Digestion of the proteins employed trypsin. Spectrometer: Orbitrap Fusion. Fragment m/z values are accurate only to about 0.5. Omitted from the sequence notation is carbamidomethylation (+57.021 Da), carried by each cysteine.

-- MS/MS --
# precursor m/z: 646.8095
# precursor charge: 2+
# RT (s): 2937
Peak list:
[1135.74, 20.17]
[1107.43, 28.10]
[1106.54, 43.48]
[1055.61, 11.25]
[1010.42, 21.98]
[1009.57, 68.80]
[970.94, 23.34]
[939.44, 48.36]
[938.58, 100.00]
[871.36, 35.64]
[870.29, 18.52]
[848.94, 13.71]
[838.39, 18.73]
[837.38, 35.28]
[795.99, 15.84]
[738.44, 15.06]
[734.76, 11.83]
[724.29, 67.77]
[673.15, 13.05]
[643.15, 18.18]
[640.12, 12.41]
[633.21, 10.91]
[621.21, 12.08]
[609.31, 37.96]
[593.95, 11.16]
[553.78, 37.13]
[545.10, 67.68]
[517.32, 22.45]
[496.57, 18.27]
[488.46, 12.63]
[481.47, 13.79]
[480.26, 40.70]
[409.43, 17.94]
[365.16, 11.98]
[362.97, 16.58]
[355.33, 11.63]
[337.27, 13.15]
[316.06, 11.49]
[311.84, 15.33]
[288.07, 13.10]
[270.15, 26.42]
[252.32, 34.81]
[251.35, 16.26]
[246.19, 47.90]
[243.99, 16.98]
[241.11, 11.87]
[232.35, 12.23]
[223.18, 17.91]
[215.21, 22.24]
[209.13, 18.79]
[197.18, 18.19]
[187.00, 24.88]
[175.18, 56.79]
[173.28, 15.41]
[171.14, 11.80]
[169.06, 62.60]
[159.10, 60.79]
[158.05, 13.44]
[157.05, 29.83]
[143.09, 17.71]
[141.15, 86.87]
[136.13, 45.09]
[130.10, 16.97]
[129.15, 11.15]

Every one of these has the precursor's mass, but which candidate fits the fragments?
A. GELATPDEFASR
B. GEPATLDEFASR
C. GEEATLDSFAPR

B, which is GEPATLDEFASR.

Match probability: 99%
Ions assigned: y1 175.18 | y4 480.26 | y5 609.31 | y6 724.29 | y6 2+ 362.97 | y7 837.38 | y8 938.58 | y9 1009.57 | y10 1106.54 | y10 2+ 553.78 | b2 187.00 | y1-H2O 157.05 | b2-H2O 169.06 | a2 159.10 | y7 isotope 838.39 | y8 isotope 939.44 | y9 isotope 1010.42 | y10 isotope 1107.43